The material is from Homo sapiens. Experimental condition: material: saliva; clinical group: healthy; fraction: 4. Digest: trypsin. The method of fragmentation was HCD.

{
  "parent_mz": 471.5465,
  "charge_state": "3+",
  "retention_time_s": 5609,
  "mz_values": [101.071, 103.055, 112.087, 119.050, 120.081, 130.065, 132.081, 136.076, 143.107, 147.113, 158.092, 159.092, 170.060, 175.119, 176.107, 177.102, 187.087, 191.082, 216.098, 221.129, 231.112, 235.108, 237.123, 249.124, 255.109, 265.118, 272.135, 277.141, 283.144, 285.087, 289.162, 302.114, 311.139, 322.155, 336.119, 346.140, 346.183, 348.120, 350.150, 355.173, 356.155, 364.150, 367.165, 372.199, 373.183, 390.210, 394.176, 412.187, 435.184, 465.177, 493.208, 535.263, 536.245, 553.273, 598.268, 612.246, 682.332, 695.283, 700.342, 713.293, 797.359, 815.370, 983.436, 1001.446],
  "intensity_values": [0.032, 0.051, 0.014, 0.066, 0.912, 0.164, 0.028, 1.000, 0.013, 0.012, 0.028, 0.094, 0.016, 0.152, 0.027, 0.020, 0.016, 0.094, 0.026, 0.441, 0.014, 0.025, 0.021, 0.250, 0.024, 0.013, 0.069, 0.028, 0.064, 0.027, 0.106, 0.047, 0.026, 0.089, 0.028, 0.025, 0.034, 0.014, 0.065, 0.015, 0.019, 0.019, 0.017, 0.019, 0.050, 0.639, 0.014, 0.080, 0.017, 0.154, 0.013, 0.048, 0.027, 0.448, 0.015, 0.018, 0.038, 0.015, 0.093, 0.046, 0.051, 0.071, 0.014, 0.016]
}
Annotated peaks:
imm Y: 136.08
imm F: 120.08
y3: 390.21
y4: 553.27
a2: 221.13
b2: 249.12
int YWD: 465.18
y1: 175.12
y2: 289.16
imm W: 159.09
y5: 700.34
int YW-CO: 322.16
b3: 412.19
y6: 815.37
y2-NH3: 272.14
int YW: 350.15
int FY-CO: 283.14
y6-H2O: 797.36
y3-NH3: 373.18
y4-H2O: 535.26
int WD: 302.11
b5: 713.29
y5-H2O: 682.33
y1-NH3: 158.09
y4++: 277.14
y4-NH3: 536.25
int FY: 311.14
int TN: 216.10
int YT-CO: 237.12
y3-H2O: 372.20
int FYWD: 612.25
y7: 1001.45
b5-H2O: 695.28
b4: 598.27
b3-H2O: 394.18
y7-H2O: 983.44
imm R-NH3: 112.09
b2-H2O: 231.11
int YT: 265.12
Possible identities:
#1 TFYWDFYTNR 0.99
Theoretical neutral mass: 1411.6197 Da | Precursor error: -1.4 ppm | Share of listed intensity explained: 87% | Source protein: Prolactin-inducible protein (PIP, P12273) | Position in protein: 97-106 | Organism: Homo sapiens | Order not shown by the fragments: T1-F2